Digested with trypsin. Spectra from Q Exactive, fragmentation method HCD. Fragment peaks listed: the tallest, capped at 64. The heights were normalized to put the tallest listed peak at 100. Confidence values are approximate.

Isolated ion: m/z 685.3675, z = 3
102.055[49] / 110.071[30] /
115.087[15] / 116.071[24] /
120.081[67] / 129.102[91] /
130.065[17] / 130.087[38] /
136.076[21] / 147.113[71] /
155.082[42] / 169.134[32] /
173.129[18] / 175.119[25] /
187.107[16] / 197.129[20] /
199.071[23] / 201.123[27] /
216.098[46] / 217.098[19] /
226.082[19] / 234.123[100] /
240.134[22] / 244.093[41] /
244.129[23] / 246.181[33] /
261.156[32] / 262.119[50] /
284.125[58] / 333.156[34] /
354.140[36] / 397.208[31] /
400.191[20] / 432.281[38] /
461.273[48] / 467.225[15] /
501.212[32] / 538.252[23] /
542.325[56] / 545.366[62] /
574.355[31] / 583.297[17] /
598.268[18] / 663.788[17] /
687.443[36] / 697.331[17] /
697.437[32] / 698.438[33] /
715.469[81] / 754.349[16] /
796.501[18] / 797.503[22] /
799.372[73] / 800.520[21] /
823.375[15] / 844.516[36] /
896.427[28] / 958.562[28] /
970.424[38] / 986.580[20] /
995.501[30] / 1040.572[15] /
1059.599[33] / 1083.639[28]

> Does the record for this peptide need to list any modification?
No modifications to list.

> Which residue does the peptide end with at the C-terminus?
K, that is, lysine.

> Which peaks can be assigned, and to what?
m/z 147.113: y1
m/z 246.181: y2
m/z 173.129: y3++
m/z 432.281: y4
m/z 545.366: y5
m/z 715.469: y7
m/z 844.516: y8
m/z 958.562: y9
m/z 1059.599: y10
m/z 262.119: b2
m/z 333.156: b3
m/z 583.297: b5
m/z 799.372: b7
m/z 400.191: b7++
m/z 896.427: b8
m/z 995.501: b9
m/z 129.102: y1-H2O
m/z 130.087: y1-NH3
m/z 234.123: a2
m/z 169.134: int PV-CO
m/z 187.107: int SV
m/z 197.129: int PV
m/z 201.123: int VT
m/z 216.098: int TN
m/z 226.082: int NE-H2O
m/z 244.093: int NE
m/z 354.140: int HTD
m/z 467.225: int IHTD
m/z 102.055: E immonium
m/z 110.071: H immonium
m/z 120.081: F immonium

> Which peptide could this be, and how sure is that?
NFAIHTDPVTNEGILSVVK, almost certain

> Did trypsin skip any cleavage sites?
Count: 0.

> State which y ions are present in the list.
y1, y2, y3, y4, y5, y7, y8, y9 and y10.

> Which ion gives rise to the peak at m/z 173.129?
Ion: y3++. m/z: 173.129. Corresponds to the last 3 residues (VVK), charge 2+.